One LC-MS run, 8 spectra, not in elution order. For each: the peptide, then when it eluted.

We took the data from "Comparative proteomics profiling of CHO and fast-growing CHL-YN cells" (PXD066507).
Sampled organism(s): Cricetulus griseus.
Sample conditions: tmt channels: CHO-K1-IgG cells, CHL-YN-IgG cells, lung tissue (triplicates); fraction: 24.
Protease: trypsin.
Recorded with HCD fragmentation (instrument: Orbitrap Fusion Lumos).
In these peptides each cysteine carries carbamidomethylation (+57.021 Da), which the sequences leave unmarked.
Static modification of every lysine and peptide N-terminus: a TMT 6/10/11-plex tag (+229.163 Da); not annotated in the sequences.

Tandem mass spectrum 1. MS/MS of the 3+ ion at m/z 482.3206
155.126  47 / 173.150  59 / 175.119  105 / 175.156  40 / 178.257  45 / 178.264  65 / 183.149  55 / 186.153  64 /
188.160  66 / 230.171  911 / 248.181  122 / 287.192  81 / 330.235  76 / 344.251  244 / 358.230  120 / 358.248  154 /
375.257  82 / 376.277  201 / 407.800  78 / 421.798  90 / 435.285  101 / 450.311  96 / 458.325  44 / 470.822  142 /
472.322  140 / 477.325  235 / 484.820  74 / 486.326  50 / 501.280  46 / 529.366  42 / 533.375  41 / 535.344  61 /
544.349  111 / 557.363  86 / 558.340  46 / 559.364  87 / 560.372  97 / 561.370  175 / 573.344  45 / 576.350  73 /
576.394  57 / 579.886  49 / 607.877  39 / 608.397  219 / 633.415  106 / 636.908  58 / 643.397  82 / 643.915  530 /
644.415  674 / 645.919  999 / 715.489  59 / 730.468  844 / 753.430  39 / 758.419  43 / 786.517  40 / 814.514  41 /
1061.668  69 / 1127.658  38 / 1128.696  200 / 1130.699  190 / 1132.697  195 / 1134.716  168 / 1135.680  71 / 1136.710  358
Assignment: GAKPGVTK - 0.99
Interpreted peaks:
tag ion	230.17
b1	287.19
a2	330.24
b2	358.23
b3²⁺	358.25
y1	376.28
b5²⁺	435.29
y2	477.33
b6²⁺	484.82
b7²⁺	535.34
y3-NH3	559.36
y3	576.39
y7²⁺	579.89
y4	633.42
b3	715.49
y5	730.47
Recorded at 30.2 min

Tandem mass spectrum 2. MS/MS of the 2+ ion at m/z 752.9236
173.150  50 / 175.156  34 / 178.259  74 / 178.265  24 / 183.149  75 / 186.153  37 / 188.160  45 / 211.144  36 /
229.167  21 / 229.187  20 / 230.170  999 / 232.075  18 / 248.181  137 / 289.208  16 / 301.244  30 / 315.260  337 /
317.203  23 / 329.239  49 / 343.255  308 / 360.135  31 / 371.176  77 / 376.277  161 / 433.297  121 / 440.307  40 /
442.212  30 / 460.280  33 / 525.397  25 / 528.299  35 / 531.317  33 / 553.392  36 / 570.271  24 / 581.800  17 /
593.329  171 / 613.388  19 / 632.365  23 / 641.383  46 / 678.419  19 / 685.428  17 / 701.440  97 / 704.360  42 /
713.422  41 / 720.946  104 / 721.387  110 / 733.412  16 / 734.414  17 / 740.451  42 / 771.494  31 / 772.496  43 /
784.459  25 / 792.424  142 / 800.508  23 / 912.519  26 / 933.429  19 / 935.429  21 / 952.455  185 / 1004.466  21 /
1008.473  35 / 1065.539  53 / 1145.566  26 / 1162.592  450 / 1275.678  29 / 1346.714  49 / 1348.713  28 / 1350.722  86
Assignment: LPICAQCGK - 0.99
Interpreted peaks:
PI-CO internal	183.15
PI internal	211.14
tag ion	230.17
CA internal	232.08
a1	315.26
b1	343.26
CAQ internal	360.14
PIC internal	371.18
y1	376.28
y2	433.30
b2	440.31
PICA internal	442.21
a3	525.40
b3	553.39
PICAQ internal	570.27
y8²⁺	581.80
y3	593.33
a4	685.43
y4-NH3	704.36
b4	713.42
y4	721.39
b5	784.46
y5	792.42
b6	912.52
y6-NH3	935.43
y6	952.46
y7	1065.54
y8-NH3	1145.57
y8	1162.59
Recorded at 50.5 min

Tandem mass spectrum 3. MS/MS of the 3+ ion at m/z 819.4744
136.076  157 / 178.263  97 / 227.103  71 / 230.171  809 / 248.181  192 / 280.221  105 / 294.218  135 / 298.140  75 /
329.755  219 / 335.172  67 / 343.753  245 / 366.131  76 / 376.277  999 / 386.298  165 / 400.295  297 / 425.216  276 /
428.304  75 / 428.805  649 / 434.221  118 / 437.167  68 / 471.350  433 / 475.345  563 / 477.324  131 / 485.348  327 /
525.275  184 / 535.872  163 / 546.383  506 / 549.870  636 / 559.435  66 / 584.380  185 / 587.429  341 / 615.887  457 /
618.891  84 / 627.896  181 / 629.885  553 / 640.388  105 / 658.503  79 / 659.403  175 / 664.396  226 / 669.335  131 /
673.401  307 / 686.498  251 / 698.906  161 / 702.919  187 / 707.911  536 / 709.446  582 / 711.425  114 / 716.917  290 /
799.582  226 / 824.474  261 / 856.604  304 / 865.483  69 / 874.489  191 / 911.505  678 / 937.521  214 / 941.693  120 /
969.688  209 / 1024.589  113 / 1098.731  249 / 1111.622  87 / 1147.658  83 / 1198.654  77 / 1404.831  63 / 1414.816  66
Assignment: KVIGIECSSISDYAVK - 0.99
Interpreted peaks:
imm Y	136.08
tag ion	230.17
b1²⁺	294.22
b2²⁺	343.75
SDY internal	366.13
y1	376.28
b3²⁺	400.30
b4²⁺	428.81
SDYA internal	437.17
y2	475.35
b5²⁺	485.35
y3	546.38
b6²⁺	549.87
a1	559.44
b1	587.43
b7²⁺	629.89
a2	658.50
b8-H2O²⁺	664.40
b8²⁺	673.40
b2	686.50
b9-H2O²⁺	707.91
y4	709.45
b9²⁺	716.92
b3	799.58
y5	824.47
b4	856.60
b12-H2O²⁺	865.48
b12²⁺	874.49
y6	911.51
a5	941.69
b5	969.69
y7	1024.59
b6	1098.73
y8	1111.62
y9	1198.65
b9-H2O	1414.82
Recorded at 58.5 min

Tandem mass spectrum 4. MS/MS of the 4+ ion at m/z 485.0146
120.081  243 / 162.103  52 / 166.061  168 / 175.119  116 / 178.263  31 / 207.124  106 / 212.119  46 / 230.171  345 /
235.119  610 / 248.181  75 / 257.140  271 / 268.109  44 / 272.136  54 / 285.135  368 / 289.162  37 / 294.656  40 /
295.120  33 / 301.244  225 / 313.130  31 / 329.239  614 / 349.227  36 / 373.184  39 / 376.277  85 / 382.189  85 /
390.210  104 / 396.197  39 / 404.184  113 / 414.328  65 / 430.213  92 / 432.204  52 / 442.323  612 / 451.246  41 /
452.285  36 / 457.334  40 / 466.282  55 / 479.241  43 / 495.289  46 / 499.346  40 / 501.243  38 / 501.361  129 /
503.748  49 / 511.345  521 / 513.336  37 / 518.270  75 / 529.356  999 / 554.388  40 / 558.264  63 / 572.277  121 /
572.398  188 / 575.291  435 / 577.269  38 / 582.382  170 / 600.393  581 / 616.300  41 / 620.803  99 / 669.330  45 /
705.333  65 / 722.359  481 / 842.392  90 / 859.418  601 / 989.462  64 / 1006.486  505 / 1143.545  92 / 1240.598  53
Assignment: VLSAPPHFHFGQTNR - 0.99
Interpreted peaks:
imm F	120.08
y1	175.12
PH-CO internal	207.12
tag ion	230.17
PH internal	235.12
HF-CO internal	257.14
y2-NH3	272.14
HF internal	285.14
y2	289.16
a1	301.24
b1	329.24
y3-NH3	373.18
PHF internal	382.19
y3	390.21
a2	414.33
y7²⁺	430.21
FHF internal	432.20
b2	442.32
b7²⁺	466.28
PPHF internal	479.24
y4-NH3	501.24
a3	501.36
y8²⁺	503.75
b3-H2O	511.35
y4	518.27
b3	529.36
y5-NH3	558.26
y9²⁺	572.28
a4	572.40
y5	575.29
b4-H2O	582.38
b4	600.39
PPHFH internal	616.30
y10²⁺	620.80
y11²⁺	669.33
y6-NH3	705.33
y6	722.36
y7-NH3	842.39
y7	859.42
y8-NH3	989.46
y8	1006.49
y9	1143.55
y10	1240.60
Recorded at 51.7 min

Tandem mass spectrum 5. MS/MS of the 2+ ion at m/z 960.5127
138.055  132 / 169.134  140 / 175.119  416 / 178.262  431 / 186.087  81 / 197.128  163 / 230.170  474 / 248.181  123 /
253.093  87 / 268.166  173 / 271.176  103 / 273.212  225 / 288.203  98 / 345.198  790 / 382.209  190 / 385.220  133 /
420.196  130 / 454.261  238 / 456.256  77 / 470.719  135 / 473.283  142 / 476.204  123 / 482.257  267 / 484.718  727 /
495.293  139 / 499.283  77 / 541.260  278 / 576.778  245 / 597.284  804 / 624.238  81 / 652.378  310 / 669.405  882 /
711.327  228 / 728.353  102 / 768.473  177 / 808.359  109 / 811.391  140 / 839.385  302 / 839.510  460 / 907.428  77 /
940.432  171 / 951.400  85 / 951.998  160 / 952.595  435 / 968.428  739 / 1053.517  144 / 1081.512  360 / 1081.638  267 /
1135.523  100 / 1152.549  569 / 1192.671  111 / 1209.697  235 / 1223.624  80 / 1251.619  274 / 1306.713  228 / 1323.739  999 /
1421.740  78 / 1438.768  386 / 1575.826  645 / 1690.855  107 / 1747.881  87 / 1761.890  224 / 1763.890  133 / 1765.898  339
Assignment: DHDNQEIAVPVANLR - 0.99
Interpreted peaks:
VP-CO internal	169.13
y1	175.12
AN internal	186.09
VP internal	197.13
tag ion	230.17
HD internal	253.09
AVP internal	268.17
y2-NH3	271.18
y2	288.20
b1	345.20
PVAN internal	382.21
y3-NH3	385.22
a2	454.26
y4-NH3	456.26
y4	473.28
b2	482.26
PVANL internal	495.29
b7²⁺	541.26
b8²⁺	576.78
b3	597.28
y6-NH3	652.38
y6	669.41
b4	711.33
y7	768.47
a5	811.39
b5	839.39
y8	839.51
a6	940.43
b6-NH3	951.40
p-NH3²⁺	952.00
y9	952.60
b6	968.43
a7	1053.52
b7	1081.51
y10	1081.64
b8-NH3	1135.52
b8	1152.55
y11-NH3	1192.67
y11	1209.70
a9	1223.62
b9	1251.62
y12-NH3	1306.71
y12	1323.74
y13-NH3	1421.74
y13	1438.77
y14	1575.83
Recorded at 48.4 min

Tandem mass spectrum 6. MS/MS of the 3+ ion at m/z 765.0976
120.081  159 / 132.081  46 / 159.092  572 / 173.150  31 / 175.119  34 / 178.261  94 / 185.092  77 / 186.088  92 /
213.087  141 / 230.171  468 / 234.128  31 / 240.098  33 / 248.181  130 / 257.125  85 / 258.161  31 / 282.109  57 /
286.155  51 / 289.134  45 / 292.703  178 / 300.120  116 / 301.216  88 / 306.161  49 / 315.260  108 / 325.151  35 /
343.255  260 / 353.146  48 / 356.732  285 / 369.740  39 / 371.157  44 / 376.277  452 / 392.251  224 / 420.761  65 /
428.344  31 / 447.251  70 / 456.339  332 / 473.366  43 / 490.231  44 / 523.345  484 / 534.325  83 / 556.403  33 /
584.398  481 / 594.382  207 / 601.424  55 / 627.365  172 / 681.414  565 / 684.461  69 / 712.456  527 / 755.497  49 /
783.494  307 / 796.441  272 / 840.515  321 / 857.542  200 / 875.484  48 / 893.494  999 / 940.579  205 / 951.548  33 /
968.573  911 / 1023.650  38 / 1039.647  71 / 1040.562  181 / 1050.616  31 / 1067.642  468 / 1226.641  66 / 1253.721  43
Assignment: IIQQAGQVWFPDSAFK - 0.99
Interpreted peaks:
imm F	120.08
imm W	159.09
PD-CO internal	185.09
GQ internal	186.09
PD internal	213.09
tag ion	230.17
QQ internal	257.13
VW-CO internal	258.16
PDS-H2O internal	282.11
VW internal	286.16
PDS internal	300.12
a1	315.26
b1	343.26
PDSA internal	371.16
y1	376.28
a2	428.34
y6²⁺	447.25
b2	456.34
y2	523.35
a3	556.40
b3	584.40
y3	594.38
y4	681.41
a4	684.46
b4	712.46
a5	755.50
b5	783.49
y5	796.44
b6	840.52
y6-H2O	875.48
y6	893.49
a7	940.58
b7-NH3	951.55
b7	968.57
a8	1039.65
y7	1040.56
b8-NH3	1050.62
b8	1067.64
y8	1226.64
b9	1253.72
Recorded at 73.1 min

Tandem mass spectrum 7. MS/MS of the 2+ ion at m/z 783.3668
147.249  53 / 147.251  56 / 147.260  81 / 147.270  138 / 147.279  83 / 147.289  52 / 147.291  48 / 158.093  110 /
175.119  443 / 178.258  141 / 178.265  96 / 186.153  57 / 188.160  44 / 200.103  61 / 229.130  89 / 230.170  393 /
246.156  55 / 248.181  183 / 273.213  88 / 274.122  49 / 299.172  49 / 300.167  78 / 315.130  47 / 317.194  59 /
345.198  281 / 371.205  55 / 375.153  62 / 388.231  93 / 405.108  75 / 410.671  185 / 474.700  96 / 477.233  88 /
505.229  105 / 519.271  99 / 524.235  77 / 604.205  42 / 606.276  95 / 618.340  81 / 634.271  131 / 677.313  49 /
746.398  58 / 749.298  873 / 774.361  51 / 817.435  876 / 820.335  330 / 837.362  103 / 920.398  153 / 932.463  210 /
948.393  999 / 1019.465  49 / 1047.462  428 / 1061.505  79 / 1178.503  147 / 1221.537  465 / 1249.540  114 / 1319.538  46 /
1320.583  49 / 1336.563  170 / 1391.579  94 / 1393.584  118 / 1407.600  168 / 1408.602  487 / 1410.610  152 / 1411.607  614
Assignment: DCEDAQVMAAAR - 0.99
Interpreted peaks:
y1-NH3	158.09
y1	175.12
AQ internal	200.10
y2-NH3	229.13
tag ion	230.17
y2	246.16
MAA internal	274.12
AQV internal	299.17
y3-NH3	300.17
DAQ internal	315.13
y3	317.19
b1	345.20
y4-NH3	371.21
y4	388.23
CED internal	405.11
a2	477.23
b2	505.23
y5	519.27
a3	606.28
y6	618.34
b3	634.27
y7	746.40
b4	749.30
p-H2O²⁺	774.36
y8	817.44
b5	820.34
a6	920.40
y9	932.46
b6	948.39
a7	1019.47
b7	1047.46
y10	1061.51
b8	1178.50
y11	1221.54
b9	1249.54
b10	1320.58
Recorded at 39.2 min

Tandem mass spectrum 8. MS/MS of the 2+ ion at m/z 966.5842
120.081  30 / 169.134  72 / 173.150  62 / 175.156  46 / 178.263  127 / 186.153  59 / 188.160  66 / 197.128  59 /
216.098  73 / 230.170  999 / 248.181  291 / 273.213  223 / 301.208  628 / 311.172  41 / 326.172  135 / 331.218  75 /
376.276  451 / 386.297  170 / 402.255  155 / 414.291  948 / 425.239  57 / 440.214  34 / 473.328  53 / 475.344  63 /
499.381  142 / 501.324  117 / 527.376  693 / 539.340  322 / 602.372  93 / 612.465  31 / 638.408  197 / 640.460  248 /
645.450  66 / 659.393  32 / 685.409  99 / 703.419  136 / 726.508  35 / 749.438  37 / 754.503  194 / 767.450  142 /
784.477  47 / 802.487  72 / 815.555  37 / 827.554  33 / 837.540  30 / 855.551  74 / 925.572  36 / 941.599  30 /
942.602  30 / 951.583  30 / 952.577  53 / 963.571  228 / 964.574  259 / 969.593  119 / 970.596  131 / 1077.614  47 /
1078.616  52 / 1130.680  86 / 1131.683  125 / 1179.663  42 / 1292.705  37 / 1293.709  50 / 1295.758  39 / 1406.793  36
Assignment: ALIINTNPVEVYK - 0.99
Interpreted peaks:
PV-CO internal	169.13
PV internal	197.13
NT internal	216.10
tag ion	230.17
a1	273.21
b1	301.21
NPV internal	311.17
PVE internal	326.17
y1	376.28
a2	386.30
b2	414.29
PVEV internal	425.24
NPVE internal	440.21
a3	499.38
b3	527.38
y2	539.34
a4	612.47
y3	638.41
b4	640.46
a5	726.51
y4-H2O	749.44
b5	754.50
y4	767.45
a6	827.55
b6-H2O	837.54
b6	855.55
a7	941.60
a7 isotope	942.60
b7-H2O	951.58
y6	963.57
y6 isotope	964.57
b7	969.59
b7 isotope	970.60
y7	1077.61
y7 isotope	1078.62
y9	1292.71
y9 isotope	1293.71
Recorded at 64.1 min